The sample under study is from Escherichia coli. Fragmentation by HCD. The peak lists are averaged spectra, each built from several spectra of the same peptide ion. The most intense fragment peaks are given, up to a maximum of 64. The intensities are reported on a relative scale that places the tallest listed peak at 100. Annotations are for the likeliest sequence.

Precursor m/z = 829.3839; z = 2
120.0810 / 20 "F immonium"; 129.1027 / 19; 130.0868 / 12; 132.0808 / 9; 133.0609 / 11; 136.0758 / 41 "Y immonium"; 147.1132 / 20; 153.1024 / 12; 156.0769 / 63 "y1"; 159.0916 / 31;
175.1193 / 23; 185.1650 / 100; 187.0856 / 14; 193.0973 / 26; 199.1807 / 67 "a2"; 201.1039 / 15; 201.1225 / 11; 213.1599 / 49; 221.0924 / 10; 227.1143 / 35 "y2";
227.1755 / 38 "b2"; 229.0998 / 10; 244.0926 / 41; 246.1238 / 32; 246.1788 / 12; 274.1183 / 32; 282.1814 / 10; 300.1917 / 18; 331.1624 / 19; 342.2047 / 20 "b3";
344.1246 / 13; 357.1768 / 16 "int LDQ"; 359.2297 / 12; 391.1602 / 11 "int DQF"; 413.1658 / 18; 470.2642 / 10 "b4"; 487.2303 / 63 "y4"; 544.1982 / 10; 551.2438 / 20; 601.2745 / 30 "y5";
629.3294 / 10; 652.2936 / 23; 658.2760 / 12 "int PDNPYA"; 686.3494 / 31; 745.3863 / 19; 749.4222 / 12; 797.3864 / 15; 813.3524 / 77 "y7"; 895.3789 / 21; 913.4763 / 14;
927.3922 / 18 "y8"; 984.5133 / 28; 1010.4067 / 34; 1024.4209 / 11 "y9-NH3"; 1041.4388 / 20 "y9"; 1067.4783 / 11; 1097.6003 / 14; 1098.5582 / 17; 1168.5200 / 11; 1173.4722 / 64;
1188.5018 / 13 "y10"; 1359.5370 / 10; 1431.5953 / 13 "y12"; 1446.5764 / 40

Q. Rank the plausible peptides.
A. LLDQFNNPDNPYAH
Confidence: 0.99

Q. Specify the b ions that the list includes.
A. b2, b3 and b4.

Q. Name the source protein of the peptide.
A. Cysteine synthase B (cysM, P16703), residues 137 to 150.